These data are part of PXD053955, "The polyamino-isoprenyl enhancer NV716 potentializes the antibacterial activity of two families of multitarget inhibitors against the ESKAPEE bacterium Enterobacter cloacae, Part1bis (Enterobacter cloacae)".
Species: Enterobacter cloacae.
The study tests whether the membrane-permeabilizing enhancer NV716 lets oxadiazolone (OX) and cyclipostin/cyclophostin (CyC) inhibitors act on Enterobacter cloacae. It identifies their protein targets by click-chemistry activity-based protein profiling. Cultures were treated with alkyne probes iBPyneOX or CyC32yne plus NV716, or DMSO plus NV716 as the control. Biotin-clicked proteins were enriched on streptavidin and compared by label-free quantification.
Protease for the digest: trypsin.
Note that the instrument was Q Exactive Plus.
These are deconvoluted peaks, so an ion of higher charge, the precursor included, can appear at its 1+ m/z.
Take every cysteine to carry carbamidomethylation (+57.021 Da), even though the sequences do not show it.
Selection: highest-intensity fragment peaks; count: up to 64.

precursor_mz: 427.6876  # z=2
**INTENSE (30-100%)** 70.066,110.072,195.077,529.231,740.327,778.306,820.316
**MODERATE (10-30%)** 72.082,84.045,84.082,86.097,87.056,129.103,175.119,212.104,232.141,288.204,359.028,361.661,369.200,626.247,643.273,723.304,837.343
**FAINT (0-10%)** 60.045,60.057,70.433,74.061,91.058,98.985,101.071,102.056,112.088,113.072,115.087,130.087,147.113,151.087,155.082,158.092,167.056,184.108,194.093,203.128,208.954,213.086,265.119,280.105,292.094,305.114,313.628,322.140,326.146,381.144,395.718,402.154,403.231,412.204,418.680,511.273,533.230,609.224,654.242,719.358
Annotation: {"y1": 175.119, "y2": 232.141, "y3": 369.200, "y4": 529.231, "y4++": 265.119, "y5": 643.273, "y5++": 322.140, "y6": 740.327, "b2": 212.104, "b3": 326.146, "y1-NH3": 158.092, "y5-NH3": 626.247, "y5-NH3++": 313.628, "y6-NH3": 723.304, "b2-H2O": 194.093, "b2-NH3": 195.077, "a1": 87.056, "a2": 184.108, "parent-H2O++": 418.680, "imm(P)": 70.066, "imm(H)": 110.072, "imm(R-NH3)": 112.088}
Proposed sequence: NPNCHGR
Confidence in the match: confident
Modified residues: only the fixed ones
Chemical formula: C32H51N15O11S
Explained intensity: 50%
Order not fixed by the main ion series: none